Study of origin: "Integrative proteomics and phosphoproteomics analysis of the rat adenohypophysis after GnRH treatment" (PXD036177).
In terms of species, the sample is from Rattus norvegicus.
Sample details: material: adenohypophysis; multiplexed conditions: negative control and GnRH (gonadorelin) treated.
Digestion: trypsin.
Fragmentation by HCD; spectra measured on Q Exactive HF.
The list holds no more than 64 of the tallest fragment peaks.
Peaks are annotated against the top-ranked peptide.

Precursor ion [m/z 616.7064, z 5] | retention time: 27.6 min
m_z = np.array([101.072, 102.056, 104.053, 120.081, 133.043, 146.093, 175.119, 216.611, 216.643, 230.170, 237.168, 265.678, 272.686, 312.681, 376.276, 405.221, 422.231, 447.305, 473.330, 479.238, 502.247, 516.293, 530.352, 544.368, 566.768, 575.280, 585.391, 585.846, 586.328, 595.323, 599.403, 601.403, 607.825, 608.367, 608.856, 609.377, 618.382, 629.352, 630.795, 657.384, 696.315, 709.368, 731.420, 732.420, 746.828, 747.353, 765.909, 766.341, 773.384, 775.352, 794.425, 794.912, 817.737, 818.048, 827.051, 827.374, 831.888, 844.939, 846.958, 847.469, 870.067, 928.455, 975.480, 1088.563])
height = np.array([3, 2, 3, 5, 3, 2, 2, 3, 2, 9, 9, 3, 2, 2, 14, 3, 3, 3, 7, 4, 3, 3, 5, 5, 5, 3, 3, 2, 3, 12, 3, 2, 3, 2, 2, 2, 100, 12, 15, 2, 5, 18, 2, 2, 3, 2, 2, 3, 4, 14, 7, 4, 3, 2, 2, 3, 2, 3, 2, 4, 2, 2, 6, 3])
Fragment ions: immonium Q 101.072 | immonium E 102.056 | immonium M 104.053 | immonium C(cam) 133.043 | intact tag 230.170 | y2²⁺ 237.168 | y3²⁺ 265.678 | y1 376.276 | b6²⁺ 422.231 | y2 473.330 | b7²⁺ 502.247 | y3 530.352 | b8²⁺ 566.768 | y10²⁺ 629.352 | b9²⁺ 630.795 | b10²⁺ 696.315 | y11²⁺ 709.368 | y12²⁺ 765.909 | b12-H2O²⁺ 766.341 | b12²⁺ 775.352 | y13²⁺ 794.425 | b20³⁺ 827.051 | b13²⁺ 831.888 | y14²⁺ 844.939
Hits:
* (+229.16)-GAVRDDC(+57.02)EQMTGLC(+57.02)SC(+57.02)RPGVAGPK(+229.16) - 99%
Mods: a TMT 6/10/11-plex tag on the N-terminus, carbamidomethylation on C7, carbamidomethylation on C14, carbamidomethylation on C16 and a TMT 6/10/11-plex tag on K24
Theoretical neutral mass: 3078.4873 Da
Bonds covered: 13 of 23
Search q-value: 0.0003
Source protein: Agrin (Agrn, P25304)
Position in protein: 748-771
Organism: Rattus norvegicus
Neutral mass: 3078.496 Da
Stretches of unproven order: G1-D6, S15-V20